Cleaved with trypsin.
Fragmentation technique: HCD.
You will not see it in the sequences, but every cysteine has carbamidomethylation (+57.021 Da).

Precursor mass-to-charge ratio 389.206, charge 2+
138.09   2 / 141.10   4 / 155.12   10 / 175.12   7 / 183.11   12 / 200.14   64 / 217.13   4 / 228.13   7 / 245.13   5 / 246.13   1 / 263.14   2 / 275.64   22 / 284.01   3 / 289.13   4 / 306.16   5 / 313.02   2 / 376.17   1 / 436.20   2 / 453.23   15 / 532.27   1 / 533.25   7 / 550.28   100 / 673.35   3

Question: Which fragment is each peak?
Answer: 550.28 = y4 | 200.14 = a2 | 275.64 = y4++ | 453.23 = y3 | 175.12 = y1 | 533.25 = y4-NH3 | 228.13 = b2 | 306.16 = y2 | 245.13 = internal PF | 217.13 = internal PF-CO | 289.13 = y2-NH3 | 436.20 = y3-NH3 | 376.17 = internal PFM | 532.27 = y4-H2O

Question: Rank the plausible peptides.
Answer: NLPFMR
Probability correct: 95%

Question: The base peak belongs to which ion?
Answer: m/z 550.28 corresponds to y4, i.e. the last 4 residues (PFMR), charge 1+.

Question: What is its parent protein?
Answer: Ubiquitin carboxyl-terminal hydrolase 25 (USP25, Q9UHP3), residues 218 to 223.